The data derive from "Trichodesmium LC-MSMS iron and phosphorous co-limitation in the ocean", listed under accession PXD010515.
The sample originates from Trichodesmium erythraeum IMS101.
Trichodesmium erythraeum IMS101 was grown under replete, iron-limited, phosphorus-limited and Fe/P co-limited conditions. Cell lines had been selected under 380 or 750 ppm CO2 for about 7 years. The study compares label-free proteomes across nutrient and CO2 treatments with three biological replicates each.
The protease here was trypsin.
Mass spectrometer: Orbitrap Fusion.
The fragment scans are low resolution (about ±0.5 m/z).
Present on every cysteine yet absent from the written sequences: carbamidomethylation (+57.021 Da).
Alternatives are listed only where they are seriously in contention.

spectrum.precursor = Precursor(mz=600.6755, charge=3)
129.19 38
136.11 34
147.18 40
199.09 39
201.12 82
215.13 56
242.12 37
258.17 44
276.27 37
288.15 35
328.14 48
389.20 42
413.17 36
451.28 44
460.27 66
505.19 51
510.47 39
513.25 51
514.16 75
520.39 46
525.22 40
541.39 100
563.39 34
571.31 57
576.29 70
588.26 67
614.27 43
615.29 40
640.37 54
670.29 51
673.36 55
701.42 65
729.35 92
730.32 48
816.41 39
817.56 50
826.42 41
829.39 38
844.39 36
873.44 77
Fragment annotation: y1 +K = 147.18, y2 +E = 276.27, y3 +I = 389.20, y4 +A = 460.27, y5 +Q = 588.26, y6 +I = 701.42, y7 +D = 816.41, y8 +G = 873.44, b6 = 640.37, b8 +AD = 826.42, b5 or b11-H2O²⁺ = 541.39
Suggested sequence: KVTIVVADTGDIQAIEK
Estimated probability: 0.99
Modified residues: none | Chemical formula: C79H138N20O27 | Monoisotopic mass: 1799.0040 Da | Bond coverage: 10 of 16 | Organism: Trichodesmium erythraeum | Precursor neutral mass: 1799.005 Da | Residues whose order the peaks leave open: K1-V6, A7-D8